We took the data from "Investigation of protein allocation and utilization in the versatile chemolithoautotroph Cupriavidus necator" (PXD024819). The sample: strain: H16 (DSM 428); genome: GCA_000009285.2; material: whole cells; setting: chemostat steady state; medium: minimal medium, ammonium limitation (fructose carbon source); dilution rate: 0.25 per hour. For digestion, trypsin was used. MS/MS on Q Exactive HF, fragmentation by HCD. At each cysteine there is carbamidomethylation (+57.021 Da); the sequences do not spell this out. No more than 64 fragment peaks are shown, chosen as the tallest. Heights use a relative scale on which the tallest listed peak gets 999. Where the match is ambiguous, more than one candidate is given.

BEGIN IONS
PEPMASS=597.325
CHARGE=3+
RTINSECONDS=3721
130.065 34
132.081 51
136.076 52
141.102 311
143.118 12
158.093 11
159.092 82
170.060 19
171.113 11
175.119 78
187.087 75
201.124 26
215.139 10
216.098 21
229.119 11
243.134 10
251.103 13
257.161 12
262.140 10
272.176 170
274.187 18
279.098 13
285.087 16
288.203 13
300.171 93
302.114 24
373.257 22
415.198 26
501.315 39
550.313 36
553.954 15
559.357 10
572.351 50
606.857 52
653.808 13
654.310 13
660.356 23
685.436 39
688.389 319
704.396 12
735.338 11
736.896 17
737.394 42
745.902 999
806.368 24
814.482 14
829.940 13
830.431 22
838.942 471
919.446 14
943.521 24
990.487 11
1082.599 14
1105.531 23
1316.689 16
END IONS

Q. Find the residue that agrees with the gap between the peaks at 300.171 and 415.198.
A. Taking the difference yields 115.027, in agreement with aspartate (D), residue mass 115.027.

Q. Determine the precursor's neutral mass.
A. 1788.953 Da [(m/z − 1.00728) × 3].

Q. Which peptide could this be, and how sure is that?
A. LWDYLREELAQVVR (high, 99%)

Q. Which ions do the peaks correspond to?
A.
ion	m/z
immonium Y	136.076
y1-17	158.093
immonium W	159.092
y1	175.119
int EL-28	215.139
int EL	243.134
int DY-28	251.103
y2-17	257.161
a2	272.176
y2	274.187
int DY	279.098
b2	300.171
int WD	302.114
y3	373.257
b3	415.198
y4	501.315
y9(2+)	550.313
y5	572.351
y10(2+)	606.857
y6	685.436
y11(2+)	688.389
y12-18(2+)	736.896
y12-17(2+)	737.394
y12(2+)	745.902
y7	814.482
y13-18(2+)	829.940
y13(2+)	838.942
y8	943.521
y9-17	1082.599
b8	1105.531